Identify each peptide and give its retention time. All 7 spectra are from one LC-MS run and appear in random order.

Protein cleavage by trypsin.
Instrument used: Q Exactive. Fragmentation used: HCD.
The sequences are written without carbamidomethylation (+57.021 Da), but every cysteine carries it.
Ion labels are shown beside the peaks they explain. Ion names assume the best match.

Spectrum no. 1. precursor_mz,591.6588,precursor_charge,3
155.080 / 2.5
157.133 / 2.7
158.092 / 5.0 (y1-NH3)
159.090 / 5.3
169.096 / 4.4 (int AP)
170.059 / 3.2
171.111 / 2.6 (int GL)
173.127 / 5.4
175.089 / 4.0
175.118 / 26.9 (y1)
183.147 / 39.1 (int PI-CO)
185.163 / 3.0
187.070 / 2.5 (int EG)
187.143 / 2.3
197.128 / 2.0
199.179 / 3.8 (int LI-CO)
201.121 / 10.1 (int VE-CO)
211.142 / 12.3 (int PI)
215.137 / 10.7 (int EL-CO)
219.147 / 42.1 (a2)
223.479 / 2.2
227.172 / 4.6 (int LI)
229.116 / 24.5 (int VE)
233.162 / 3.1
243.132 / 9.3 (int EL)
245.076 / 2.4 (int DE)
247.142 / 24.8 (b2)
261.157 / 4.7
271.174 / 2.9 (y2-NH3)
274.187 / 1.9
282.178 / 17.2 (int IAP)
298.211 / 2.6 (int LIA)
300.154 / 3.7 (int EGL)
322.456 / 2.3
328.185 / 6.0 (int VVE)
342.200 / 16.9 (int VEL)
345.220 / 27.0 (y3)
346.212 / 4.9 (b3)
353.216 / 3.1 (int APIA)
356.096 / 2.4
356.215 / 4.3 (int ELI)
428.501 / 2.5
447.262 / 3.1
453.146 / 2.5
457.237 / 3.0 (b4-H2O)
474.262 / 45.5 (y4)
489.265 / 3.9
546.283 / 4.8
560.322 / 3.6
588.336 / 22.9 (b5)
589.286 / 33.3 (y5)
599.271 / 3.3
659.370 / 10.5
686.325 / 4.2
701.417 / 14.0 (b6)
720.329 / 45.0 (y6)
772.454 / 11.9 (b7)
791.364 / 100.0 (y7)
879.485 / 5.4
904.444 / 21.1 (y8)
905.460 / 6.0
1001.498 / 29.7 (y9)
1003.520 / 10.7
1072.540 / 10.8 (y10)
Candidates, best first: {"FVVELIAPIAMDEGLR": "99%"}
tR = 144.0 min

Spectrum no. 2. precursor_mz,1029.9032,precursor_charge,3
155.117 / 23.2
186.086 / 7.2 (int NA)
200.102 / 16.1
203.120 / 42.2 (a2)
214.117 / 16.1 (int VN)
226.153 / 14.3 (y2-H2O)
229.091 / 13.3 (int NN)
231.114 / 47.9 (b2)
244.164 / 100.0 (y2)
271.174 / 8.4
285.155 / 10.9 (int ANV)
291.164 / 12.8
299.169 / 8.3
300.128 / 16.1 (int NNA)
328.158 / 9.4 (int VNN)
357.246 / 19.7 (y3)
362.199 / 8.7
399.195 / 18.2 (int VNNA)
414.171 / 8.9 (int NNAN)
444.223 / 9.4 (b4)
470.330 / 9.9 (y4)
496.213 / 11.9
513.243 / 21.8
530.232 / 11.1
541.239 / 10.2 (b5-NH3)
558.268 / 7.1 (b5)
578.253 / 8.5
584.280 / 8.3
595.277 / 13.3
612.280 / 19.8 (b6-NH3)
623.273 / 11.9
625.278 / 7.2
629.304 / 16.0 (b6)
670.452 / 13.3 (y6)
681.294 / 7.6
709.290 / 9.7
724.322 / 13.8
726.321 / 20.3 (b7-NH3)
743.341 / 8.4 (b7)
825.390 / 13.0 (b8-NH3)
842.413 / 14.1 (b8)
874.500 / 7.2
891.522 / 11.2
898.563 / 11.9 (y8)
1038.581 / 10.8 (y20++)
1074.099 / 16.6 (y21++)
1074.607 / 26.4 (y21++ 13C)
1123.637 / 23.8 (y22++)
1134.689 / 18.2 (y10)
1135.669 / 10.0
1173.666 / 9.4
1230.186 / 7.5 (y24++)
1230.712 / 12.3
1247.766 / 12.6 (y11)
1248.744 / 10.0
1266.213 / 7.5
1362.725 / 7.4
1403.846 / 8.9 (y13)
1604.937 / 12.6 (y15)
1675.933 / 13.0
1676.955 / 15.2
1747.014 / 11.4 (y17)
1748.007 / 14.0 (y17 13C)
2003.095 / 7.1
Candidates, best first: {"VMVNNANVVATDIAASNGVIHVIDTVLLPK": "99%"}
tR = 147.6 min

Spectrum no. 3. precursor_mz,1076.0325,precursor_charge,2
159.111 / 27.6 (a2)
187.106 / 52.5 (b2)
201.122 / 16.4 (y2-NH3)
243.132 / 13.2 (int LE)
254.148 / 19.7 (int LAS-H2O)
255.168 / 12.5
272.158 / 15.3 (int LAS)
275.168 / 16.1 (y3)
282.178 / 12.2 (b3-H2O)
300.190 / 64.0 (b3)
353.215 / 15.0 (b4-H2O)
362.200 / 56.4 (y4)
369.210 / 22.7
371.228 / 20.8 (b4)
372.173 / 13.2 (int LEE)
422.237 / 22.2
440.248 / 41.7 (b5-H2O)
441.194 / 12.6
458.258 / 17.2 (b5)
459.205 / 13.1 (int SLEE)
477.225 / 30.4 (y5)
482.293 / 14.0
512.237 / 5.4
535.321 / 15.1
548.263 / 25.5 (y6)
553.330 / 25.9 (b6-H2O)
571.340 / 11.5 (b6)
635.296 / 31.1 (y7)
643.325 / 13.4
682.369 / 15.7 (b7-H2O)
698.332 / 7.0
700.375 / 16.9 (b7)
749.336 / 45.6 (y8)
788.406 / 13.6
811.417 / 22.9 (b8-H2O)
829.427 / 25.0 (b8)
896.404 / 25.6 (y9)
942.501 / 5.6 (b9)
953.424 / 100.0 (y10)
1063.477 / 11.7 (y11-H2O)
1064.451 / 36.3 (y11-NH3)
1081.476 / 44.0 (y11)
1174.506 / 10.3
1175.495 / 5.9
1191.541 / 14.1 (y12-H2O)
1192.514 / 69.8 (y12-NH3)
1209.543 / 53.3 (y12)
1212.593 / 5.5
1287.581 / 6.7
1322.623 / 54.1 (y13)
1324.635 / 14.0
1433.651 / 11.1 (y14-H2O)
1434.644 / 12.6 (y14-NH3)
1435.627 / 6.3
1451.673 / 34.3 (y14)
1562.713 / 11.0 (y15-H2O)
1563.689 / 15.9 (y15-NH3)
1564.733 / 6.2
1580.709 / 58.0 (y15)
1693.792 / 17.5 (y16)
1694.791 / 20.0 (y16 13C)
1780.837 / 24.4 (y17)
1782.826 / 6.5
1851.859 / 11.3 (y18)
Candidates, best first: {"SVLASLEEIQQGFNSADSGAK": "99%"}
tR = 136.4 min

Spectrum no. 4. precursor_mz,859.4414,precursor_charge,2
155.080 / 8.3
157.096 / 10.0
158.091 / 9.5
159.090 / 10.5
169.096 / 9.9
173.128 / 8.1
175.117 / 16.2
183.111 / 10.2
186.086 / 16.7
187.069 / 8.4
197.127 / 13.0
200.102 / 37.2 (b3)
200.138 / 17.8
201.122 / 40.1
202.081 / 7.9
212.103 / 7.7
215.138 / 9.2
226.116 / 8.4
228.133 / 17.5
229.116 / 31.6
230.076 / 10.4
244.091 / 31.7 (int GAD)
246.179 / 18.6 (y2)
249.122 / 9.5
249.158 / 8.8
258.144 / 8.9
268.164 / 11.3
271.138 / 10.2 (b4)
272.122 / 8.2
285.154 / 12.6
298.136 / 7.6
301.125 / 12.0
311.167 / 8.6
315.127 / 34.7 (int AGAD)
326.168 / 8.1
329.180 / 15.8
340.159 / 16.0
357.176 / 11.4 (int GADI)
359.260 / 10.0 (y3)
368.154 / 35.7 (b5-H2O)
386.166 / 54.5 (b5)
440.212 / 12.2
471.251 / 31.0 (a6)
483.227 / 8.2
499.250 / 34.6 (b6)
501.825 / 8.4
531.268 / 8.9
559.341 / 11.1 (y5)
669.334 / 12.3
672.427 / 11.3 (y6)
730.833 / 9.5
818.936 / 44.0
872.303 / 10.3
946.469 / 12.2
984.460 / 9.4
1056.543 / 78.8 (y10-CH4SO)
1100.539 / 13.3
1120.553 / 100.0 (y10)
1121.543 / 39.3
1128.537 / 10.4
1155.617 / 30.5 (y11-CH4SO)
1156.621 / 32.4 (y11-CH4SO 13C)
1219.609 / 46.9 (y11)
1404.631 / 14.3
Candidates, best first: {"AAGADIVGM[Oxidation]EDLAELVK": "99%"}
tR = 112.1 min

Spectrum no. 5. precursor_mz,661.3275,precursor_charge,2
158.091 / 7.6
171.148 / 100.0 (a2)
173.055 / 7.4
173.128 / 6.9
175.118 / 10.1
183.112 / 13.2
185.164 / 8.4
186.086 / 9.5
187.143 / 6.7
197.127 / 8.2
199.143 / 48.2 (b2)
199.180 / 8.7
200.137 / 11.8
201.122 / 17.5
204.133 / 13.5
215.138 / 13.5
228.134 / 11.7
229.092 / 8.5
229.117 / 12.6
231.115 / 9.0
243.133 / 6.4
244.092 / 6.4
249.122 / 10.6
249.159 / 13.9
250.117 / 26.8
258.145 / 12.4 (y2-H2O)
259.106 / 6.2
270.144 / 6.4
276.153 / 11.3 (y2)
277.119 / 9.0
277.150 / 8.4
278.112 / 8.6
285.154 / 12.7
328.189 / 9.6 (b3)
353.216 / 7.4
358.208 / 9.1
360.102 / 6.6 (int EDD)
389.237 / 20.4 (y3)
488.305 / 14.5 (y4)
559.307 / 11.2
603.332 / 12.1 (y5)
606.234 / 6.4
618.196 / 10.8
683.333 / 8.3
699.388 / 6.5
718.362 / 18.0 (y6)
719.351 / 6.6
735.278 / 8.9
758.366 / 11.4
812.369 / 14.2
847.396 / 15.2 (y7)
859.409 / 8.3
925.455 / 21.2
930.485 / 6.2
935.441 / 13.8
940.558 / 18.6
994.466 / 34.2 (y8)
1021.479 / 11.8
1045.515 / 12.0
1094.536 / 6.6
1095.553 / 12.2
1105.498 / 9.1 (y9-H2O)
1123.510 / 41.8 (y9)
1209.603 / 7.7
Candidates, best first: {"VVEFEDDVIEK": "99%"}
tR = 82.0 min

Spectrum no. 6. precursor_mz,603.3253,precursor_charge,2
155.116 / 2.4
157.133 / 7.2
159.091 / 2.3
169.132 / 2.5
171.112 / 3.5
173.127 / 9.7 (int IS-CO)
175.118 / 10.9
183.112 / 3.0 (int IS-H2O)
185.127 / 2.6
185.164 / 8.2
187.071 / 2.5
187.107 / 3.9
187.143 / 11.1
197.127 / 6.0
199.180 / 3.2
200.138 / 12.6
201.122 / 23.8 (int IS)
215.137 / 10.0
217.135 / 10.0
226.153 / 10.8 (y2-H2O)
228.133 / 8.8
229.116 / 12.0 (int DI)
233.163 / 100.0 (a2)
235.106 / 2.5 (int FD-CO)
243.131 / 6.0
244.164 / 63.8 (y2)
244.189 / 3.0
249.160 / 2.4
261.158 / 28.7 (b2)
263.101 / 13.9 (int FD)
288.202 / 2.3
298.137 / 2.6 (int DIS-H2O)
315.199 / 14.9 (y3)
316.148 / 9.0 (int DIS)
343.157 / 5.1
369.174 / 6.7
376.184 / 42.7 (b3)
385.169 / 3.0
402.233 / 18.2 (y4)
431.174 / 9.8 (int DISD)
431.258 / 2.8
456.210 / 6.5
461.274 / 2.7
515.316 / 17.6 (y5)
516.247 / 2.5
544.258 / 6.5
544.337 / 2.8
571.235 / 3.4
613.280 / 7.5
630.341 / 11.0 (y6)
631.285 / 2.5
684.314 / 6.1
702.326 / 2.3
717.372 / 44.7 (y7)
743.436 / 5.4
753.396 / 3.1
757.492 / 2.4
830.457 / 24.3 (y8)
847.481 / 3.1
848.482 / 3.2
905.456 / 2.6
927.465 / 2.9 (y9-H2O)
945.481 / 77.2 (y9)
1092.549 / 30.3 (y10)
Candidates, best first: {"IFDISDLSAPK": "99%"}
tR = 105.5 min

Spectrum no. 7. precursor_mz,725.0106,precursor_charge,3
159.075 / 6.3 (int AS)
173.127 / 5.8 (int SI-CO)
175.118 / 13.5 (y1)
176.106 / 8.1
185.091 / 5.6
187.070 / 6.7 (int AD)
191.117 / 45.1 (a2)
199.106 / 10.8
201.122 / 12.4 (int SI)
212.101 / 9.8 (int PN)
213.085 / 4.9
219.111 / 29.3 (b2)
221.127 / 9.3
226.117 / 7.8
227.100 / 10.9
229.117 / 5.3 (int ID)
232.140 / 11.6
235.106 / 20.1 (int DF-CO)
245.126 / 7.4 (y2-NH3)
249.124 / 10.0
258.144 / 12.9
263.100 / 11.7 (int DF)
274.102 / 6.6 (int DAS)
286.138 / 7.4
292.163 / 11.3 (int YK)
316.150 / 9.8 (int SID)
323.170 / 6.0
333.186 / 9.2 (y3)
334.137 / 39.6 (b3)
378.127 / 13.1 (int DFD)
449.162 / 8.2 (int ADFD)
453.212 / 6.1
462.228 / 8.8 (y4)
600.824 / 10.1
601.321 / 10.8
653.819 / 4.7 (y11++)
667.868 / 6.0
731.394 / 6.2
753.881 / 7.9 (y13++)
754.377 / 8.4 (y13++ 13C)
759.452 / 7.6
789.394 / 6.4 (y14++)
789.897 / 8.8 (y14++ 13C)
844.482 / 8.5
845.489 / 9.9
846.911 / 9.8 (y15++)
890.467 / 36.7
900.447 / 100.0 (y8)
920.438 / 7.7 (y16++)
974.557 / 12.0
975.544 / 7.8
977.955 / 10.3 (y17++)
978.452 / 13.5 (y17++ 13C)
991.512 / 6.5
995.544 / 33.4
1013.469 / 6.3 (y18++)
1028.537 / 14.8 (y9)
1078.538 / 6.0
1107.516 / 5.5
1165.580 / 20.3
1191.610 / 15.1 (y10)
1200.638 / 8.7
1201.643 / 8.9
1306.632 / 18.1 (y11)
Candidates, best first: {"FADFDASIDYKPNNIEASR": "99%"}
tR = 92.1 min